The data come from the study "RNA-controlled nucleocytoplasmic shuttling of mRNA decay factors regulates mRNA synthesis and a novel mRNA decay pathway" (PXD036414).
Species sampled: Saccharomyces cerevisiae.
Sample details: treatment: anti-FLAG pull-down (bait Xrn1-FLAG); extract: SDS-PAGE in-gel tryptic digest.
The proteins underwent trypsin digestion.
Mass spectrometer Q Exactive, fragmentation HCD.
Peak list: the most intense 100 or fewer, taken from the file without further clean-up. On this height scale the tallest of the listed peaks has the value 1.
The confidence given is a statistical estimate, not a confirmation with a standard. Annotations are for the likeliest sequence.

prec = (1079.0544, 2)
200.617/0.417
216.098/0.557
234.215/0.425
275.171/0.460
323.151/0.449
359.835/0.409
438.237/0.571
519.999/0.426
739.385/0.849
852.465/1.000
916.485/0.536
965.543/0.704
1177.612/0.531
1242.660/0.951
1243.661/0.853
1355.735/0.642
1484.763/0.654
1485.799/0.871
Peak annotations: [(216.098, "b2"), (275.171, "y3"), (438.237, "y4"), (739.385, "y7"), (852.465, "y8"), (965.543, "y9"), (1242.660, "y11"), (1243.661, "y11 iso1"), (1355.735, "y12"), (1484.763, "y13")]
Proposed sequence: TNESLQELNYILGMLYAGK (near certain)
Modified residues: none; Formula: C96H153N23O31S; Calculated mass: 2156.0824 Da; Error: +5.5 ppm; Intensity explained: 64%; Cleavages seen: 9 of 18; Residues the ladder does not order: T1-N2, E3-Q6, N9-Y10, G13-L15, A17-K19